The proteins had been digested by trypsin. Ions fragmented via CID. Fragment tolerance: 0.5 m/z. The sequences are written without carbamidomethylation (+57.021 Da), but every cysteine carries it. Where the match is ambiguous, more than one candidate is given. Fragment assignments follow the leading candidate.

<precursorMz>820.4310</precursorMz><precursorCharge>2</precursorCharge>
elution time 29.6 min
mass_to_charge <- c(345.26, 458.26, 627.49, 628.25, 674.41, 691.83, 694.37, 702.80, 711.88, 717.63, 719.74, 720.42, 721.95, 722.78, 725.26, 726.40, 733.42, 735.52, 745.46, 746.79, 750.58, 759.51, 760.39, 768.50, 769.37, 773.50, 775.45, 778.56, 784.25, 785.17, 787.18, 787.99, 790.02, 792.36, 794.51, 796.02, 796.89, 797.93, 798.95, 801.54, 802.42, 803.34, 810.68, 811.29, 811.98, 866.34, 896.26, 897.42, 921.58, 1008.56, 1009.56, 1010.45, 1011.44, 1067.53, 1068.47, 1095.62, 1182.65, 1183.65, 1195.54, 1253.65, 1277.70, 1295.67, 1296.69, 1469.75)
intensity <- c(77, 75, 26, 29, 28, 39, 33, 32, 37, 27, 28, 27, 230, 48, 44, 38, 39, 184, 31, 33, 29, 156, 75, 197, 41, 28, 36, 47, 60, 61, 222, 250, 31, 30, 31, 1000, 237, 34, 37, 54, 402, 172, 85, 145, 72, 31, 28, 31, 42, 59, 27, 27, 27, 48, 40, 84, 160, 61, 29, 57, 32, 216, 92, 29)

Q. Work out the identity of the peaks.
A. y3 345.26; y12++ 627.49; y13++ 691.83; y6 733.42; y14++ 735.52; a9 792.36; b9-H2O 802.42; b9-H2O 13C 803.34; precursor-H2O++ 811.29; y8 921.58; y9 1008.56; y9 13C 1009.56; y10 1095.62; y11 1182.65; y11 13C 1183.65; y12 1253.65; b13-H2O 1277.70; b13 1295.67; b13 13C 1296.69; y14 1469.75

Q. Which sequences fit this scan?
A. AVSEASSSTSFKLPTK
Assignment confidence: almost certain, 99%

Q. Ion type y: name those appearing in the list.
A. y3, y6, y8, y9, y10, y11, y12, y13 and y14.

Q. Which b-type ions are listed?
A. b13.